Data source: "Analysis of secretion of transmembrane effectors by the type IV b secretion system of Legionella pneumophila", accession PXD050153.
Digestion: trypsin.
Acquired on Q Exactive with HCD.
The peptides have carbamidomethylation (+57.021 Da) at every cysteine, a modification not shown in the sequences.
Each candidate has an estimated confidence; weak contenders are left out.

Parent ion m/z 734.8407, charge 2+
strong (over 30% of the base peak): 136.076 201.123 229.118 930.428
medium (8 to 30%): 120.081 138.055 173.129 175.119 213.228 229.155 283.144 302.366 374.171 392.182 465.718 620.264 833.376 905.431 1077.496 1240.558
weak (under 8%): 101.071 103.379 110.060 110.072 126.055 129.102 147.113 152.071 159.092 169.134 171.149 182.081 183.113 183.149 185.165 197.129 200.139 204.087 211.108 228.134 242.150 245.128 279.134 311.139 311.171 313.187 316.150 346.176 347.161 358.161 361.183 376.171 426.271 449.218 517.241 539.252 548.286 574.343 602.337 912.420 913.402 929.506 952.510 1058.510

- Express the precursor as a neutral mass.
  Taking the proton mass 1.00728 off the m/z and then multiplying by 2 gives 1467.667 Da.

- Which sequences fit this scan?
  EVYFPVNGSDADR [almost certain, 99%]

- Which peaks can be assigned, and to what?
  120.081 -> imm F, 136.076 -> imm Y, 169.134 -> internal PV-CO, 175.119 -> y1, 197.129 -> internal PV, 201.123 -> a2, 211.108 -> b2-H2O, 229.118 -> b2, 245.128 -> internal FP, 283.144 -> internal YF-CO, 311.139 -> internal YF, 311.171 -> internal PVN, 361.183 -> y3, 374.171 -> b3-H2O, 392.182 -> b3, 465.718 -> y9(2+), 539.252 -> b4, 620.264 -> y6, 833.376 -> y8, 912.420 -> y9-H2O, 913.402 -> y9-NH3, 930.428 -> y9, 1077.496 -> y10, 1240.558 -> y11